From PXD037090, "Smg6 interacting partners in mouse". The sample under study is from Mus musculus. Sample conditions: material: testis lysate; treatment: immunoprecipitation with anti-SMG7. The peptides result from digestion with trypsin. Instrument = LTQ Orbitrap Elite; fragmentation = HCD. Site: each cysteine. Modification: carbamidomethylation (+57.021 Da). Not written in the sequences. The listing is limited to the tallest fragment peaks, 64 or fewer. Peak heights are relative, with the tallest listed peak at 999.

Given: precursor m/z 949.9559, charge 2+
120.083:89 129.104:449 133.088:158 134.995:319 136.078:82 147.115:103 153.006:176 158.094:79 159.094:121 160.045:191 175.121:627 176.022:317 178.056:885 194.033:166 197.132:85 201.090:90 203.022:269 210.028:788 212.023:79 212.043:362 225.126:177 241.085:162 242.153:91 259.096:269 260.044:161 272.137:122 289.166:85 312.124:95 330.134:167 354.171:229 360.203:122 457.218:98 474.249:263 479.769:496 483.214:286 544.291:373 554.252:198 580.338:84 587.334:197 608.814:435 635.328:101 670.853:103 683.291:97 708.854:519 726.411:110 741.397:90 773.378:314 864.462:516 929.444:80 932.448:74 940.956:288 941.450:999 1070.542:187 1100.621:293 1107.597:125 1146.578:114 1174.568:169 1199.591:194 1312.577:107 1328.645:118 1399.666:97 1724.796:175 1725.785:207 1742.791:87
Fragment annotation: 175.121 [y1 +R] | 289.166 [y2 +N] | 360.203 [y3 +A] | 474.249 [y4 +N] | 587.334 [y5 +I] | 479.769 [y8^2 +SQR] | 544.291 [y9^2 +E] | 608.814 [y10^2 +E] | 708.854 [y12^2 +AE] | 773.378 [y13^2 +E] | 225.126 [b2 +[-17.0265]-QL] | 354.171 [b3 +E] | 483.214 [b4 +E] | 554.252 [b5 +A] | 683.291 [b6 +E] | 1312.577 [b11] | 1724.796 [b15] | 158.094 [y1-NH3] | 272.137 [y2-NH3] | 457.218 [y4-NH3] | 726.411 [y6-NH3] | 1070.542 [y9-NH3] | 1199.591 [y10-NH3] | 1328.645 [y11-NH3] | 1399.666 [y12-NH3] | 197.132 [a2] | 940.956 [parent-H2O^2] | 941.450 [parent-NH3^2] | 201.090 [int EA] | 241.085 [int EE-H2O] | 259.096 [int EE] | 312.124 [int EEA-H2O] | 330.134 [int EEA] | 1725.785 [b15 isotope]
Candidates, best first: {"[-17.0265]-QLEEAEEESQRINANR": "very high, 99%"}
Calculated mass: 1897.8766 Da | Bond coverage: 12 of 15 | Source protein: Myosin-11 (Myh11, Q69ZX3) | Protein positions: 1897-1912 | Species: Mus musculus | Measured neutral mass: 1897.897 Da | Order not fixed by the main ion series: Q1-L2, S9-R11